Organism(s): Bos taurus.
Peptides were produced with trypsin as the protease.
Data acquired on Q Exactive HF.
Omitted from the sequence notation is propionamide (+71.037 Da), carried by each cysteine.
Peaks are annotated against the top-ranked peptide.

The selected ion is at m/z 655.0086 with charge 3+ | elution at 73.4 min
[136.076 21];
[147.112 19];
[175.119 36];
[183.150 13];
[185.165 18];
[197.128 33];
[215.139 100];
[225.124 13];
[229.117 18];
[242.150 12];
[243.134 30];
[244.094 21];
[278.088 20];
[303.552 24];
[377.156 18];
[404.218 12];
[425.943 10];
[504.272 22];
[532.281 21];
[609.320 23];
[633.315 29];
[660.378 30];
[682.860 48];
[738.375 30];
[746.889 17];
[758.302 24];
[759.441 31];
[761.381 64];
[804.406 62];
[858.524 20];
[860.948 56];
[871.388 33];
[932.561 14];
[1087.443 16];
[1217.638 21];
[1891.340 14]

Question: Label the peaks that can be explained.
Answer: y1 175.119 | a2 215.139 | b2-H2O 225.124 | int(LD) 229.117 | b2 243.134 | int(DQ) 244.094 | y3 404.218 | y4 532.281 | y10++ 609.320 | y5 660.378 | y11++ 682.860 | y12-NH3++ 738.375 | y12++ 746.889 | y6 759.441 | y13++ 804.406 | y7 858.524 | y14++ 860.948 | y10 1217.638

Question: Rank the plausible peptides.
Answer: EILDQFTEEVVKQTQR
Confidence: confident, 99%